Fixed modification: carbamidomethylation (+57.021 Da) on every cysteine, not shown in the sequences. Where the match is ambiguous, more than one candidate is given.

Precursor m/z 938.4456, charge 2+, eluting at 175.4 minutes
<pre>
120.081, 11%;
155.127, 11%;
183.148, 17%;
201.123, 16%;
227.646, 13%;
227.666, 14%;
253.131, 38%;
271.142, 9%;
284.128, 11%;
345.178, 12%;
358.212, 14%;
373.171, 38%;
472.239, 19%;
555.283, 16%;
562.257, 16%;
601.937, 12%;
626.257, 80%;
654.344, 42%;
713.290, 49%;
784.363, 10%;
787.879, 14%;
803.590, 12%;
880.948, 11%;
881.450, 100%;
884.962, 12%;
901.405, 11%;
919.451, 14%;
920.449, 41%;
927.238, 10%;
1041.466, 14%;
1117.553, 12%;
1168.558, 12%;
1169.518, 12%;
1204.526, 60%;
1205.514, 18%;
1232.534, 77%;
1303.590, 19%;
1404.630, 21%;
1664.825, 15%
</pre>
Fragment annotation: y2 at 253.131 | y5 at 626.257 | y6 at 713.290 | y9 at 1041.466 | y10 at 1204.526 | y11 at 1303.590 | y12 at 1404.630 | b4 at 373.171 | b5 at 472.239 | y5-CH4SO at 562.257 | b7-H2O at 654.344 | a4 at 345.178 | internal VT at 201.123
Top hit: GSDLVTVYNTLSPM(+15.99)EPH
Probability: 99%
Mods: oxidation on M14
Formula: C81H126N20O29S
Mass error: +2.5 ppm
Share of listed intensity explained: 45%
Bond coverage: 8 of 16
Protein's organism: Homo sapiens
Order not fixed by the main ion series: G1-L4, N9-L11, P13-E15, P16-H17

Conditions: Source species: Homo sapiens. Fragmentation by HCD.